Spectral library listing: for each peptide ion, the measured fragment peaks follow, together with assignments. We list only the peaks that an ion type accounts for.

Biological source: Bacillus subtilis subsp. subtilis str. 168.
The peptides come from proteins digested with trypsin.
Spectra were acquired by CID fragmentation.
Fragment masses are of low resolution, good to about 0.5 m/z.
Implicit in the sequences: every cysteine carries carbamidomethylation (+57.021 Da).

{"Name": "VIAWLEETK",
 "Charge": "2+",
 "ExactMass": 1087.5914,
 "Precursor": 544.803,
 "mz": [185.08, 213.04, 284.13, 438.82, 442.32, 470.38, 506.32, 535.52, 583.45, 602.38, 619.37, 712.48, 805.37, 841.54, 876.43],
 "RelativeIntensity": [14, 15, 7, 3, 4, 6, 11, 18, 5, 4, 14, 3, 26, 3, 100],
 "ion": ["a2", "b2", "b3", "y7++", "a4", "b4", "y4", "p-H2O++", "b5", "y5-NH3", "y5", "b6", "y6", "b7", "y7"]}
Assignment confidence: 99%

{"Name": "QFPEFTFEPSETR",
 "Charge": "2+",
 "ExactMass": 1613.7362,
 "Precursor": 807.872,
 "mz": [571.27, 589.32, 590.43, 632.36, 649.31, 670.57, 700.36, 718.42, 719.49, 733.49, 799.14, 865.54, 866.58, 948.53, 966.50, 967.55, 1009.51, 1026.52, 1113.60, 1114.65, 1339.74, 1340.79],
 "RelativeIntensity": [5, 34, 6, 4, 3, 37, 3, 14, 3, 6, 100, 10, 4, 18, 11, 5, 5, 4, 7, 4, 24, 18],
 "ion": ["y5-H2O", "y5", "y5 13C", "b5-NH3", "b5", "y11++", "y6-H2O", "y6", "y6 13C", "b6-NH3", "p-H2O++", "y7", "y7 13C", "y8-H2O", "y8", "y8 13C", "b8-NH3", "b8", "y9", "y9 13C", "y11", "y11 13C"]}
Assignment confidence: 99%

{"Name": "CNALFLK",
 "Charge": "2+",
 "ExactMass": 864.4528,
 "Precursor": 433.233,
 "mz": [129.14, 130.13, 147.06, 258.04, 260.12, 275.06, 318.24, 346.12, 407.32, 424.11, 442.19, 459.21, 520.40, 589.19, 591.43, 606.45, 702.38, 705.52, 719.19],
 "RelativeIntensity": [3, 3, 12, 7, 18, 15, 3, 17, 31, 100, 4, 7, 22, 11, 51, 10, 13, 6, 13],
 "ion": ["y1-H2O", "y1-NH3", "y1", "b2-NH3", "y2", "b2", "a3", "b3", "y3", "p-H2O++", "b4-NH3", "b4", "y4", "b5-NH3", "y5", "b5", "b6-NH3", "y6", "b6"]}
Assignment confidence: 99%

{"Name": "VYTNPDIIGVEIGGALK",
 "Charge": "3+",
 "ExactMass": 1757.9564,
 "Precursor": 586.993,
 "mz": [263.19, 388.39, 393.84, 422.41, 445.36, 458.81, 487.43, 536.95, 558.44, 559.43, 657.94, 686.65, 687.52, 749.15, 785.50, 786.62, 803.47, 807.03, 843.62, 844.65, 916.63, 956.78, 973.63, 1201.71],
 "RelativeIntensity": [8, 33, 10, 15, 62, 31, 26, 37, 52, 16, 20, 22, 78, 100, 16, 42, 61, 27, 89, 10, 24, 16, 31, 19],
 "ion": ["b2", "y4", "y8++", "y9++", "y5", "b8++", "b9++", "b10++", "y6", "y6 13C", "b12++", "b13++", "y7", "y15++", "b7-H2O", "y8", "b7", "b16++", "y9", "y9 13C", "b8", "y10", "b9", "b11"]}
Assignment confidence: 99%

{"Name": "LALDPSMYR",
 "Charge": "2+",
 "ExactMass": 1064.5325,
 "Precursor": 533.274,
 "mz": [175.06, 185.05, 298.23, 327.16, 338.20, 413.23, 441.21, 510.49, 556.30, 653.32, 654.29, 728.48, 768.35, 769.48, 881.47, 882.51, 891.48, 952.53],
 "RelativeIntensity": [1, 16, 9, 12, 3, 46, 12, 3, 4, 100, 3, 4, 50, 1, 76, 3, 1, 5],
 "ion": ["y1", "b2", "b3", "y5++", "y2", "b4", "y7++", "b5", "y4", "y5", "y5 13C", "b7", "y6", "y6 13C", "y7", "y7 13C", "b8", "y8"]}
Assignment confidence: 99%

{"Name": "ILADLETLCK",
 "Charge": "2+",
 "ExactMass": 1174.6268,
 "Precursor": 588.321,
 "mz": [199.15, 227.06, 298.24, 307.16, 413.31, 420.21, 475.27, 521.27, 526.40, 531.87, 579.30, 650.32, 655.35, 763.45, 878.59, 931.56, 949.48, 950.59, 1029.62, 1062.67],
 "RelativeIntensity": [8, 12, 2, 4, 9, 4, 3, 10, 5, 4, 7, 17, 4, 14, 15, 2, 100, 2, 4, 4],
 "ion": ["a2", "b2", "b3", "y2", "b4", "y3", "y8++", "y4", "b5", "y9++", "p-H2O++", "y5", "b6", "y6", "y7", "y8-H2O", "y8", "y8 13C", "b9", "y9"]}
Assignment confidence: 99%